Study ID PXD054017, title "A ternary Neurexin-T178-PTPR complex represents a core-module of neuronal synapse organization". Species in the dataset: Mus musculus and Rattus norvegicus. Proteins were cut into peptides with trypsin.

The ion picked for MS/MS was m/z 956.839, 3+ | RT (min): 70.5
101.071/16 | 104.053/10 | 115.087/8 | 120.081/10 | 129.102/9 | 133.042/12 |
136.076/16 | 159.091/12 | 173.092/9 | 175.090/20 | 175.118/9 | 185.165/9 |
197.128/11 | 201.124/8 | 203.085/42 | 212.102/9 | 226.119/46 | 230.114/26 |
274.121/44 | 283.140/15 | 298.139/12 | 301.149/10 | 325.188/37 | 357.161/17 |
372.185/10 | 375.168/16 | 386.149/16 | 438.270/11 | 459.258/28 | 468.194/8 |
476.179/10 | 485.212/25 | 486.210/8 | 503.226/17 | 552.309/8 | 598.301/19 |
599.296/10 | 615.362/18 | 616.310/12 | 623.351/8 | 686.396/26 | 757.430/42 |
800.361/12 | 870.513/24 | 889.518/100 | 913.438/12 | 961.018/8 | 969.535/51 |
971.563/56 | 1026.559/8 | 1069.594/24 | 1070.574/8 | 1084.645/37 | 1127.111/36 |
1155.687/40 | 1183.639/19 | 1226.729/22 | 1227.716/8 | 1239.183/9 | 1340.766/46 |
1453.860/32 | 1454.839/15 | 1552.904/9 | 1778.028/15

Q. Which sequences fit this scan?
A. {"MAATQIDSLC[Carbamidomethyl]PQVINAALTLAARPQSK": "near certain"}

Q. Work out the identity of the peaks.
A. imm(Q) = 101.071, imm(M) = 104.053, y1-H2O = 129.102, imm(C(cam)) = 133.042, y3-NH3²⁺ = 173.092, a2 = 175.090, internal-SL = 201.124, b2 = 203.085, internal-TQ-H2O = 212.102, internal-PQ = 226.119, internal-TQ = 230.114, b3 = 274.121, internal-ATQ-H2O = 283.140, internal-ATQ = 301.149, internal-PQV = 325.188, b4-H2O = 357.161, internal-AATQ = 372.185, b4 = 375.168, internal-C[Carbamidomethyl]PQ = 386.149, internal-PQVI = 438.270, y4 = 459.258, internal-DSLC[Carbamidomethyl] = 476.179, b5-H2O = 485.212, b5-NH3 = 486.210, b5 = 503.226, b6-H2O = 598.301, b6-NH3 = 599.296, y5 = 615.362, b6 = 616.310, internal-PQVINA = 623.351, y6 = 686.396, y7 = 757.430, b8-H2O = 800.361, y8 = 870.513, y17²⁺ = 889.518, b9-H2O = 913.438, y18-NH3²⁺ = 961.018, y18²⁺ = 969.535, y9 = 971.563, y20²⁺ = 1069.594, y10 = 1084.645, y21²⁺ = 1127.111, y11 = 1155.687, y22²⁺ = 1183.639, y12 = 1226.729, y13 = 1340.766, y14 = 1453.860, y15 = 1552.904, y17 = 1778.028

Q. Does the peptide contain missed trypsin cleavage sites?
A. No missed sites.